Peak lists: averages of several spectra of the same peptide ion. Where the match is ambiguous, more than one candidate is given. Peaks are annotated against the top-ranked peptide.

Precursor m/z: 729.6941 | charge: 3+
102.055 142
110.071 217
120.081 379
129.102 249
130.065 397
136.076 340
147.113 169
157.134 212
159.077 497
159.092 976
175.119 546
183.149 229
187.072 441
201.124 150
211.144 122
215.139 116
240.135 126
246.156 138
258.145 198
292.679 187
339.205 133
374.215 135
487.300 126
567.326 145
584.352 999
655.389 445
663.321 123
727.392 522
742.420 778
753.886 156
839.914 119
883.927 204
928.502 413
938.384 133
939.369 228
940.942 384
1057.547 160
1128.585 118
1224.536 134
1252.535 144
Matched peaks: 584.35 y5, 159.09 imm. W, 742.42 y7, 175.12 y1, 159.08 internal SA, 655.39 y6, 928.50 y8, 183.15 internal PI-CO, 292.68 y5++, 1057.55 y9, 567.33 y5-NH3, 102.06 imm. E, 246.16 y2, 374.22 y3, 339.21 internal PIQ, 487.30 y4, 211.14 internal PI, 1128.59 y10, 215.14 internal TL
Candidate: DTLNSGDTAALAEWSAPIQAR, probability 99%
Elemental formula: C93H147N27O34
Intensity explained: 56%
Backbone bonds with an ion: 10 of 20
Order not fixed by the main ion series: D1-L11

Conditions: The sample was sourced from Escherichia coli. Fragmentation type: HCD.